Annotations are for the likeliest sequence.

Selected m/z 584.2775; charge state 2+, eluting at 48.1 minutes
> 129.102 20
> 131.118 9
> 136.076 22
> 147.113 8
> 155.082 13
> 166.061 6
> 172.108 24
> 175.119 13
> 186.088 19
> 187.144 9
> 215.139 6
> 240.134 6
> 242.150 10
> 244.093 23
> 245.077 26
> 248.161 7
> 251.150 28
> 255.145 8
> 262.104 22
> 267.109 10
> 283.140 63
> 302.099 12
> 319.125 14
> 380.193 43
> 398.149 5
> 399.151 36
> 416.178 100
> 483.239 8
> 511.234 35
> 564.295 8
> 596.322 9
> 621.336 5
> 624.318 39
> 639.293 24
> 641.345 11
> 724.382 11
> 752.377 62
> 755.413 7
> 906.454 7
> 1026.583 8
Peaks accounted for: {"int PG": 155.082, "int GQ": 186.088, "int LQ": 242.150, "y2-18": 244.093, "y2-17": 245.077, "b2": 251.150, "y2": 262.104, "int HE": 267.109, "int QPG": 283.140, "y3-17": 302.099, "y3": 319.125, "b3": 380.193, "int HEM": 398.149, "y4-17": 399.151, "y4": 416.178, "a4": 483.239, "b4": 511.234, "a5": 596.322, "b5": 624.318, "a6": 724.382, "b6": 752.377, "b8": 906.454}
Candidate: IHEMLQPGQD [almost certain]
Monoisotopic mass: 1166.5390 Da; Precursor mass error: +1.2 ppm; Bonds covered: 7 of 9; Source protein: Apolipoprotein L2 (APOL2, Q9BQE5); Residues: 327-336; Taxon: Homo sapiens; Residues whose order the peaks leave open: I1-H2, Q9-D10

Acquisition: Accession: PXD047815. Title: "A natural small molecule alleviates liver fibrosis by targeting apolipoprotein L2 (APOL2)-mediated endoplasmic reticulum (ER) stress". Sample species: Homo sapiens. Nondenaturing lysis with protease/phosphatase inhibitors; anti-APOL2 immunoprecipitation with Protein A/G magnetic beads (IgG control); elution, 10% SDS-PAGE, in-gel digestion; LC-MS/MS on Q Exactive. Recorded for this sample: strain: LX-2; material: cell lysate; treatment: TGF-β1. Digest: trypsin. The mass spectrometer used was Q Exactive, with HCD as the fragmentation method.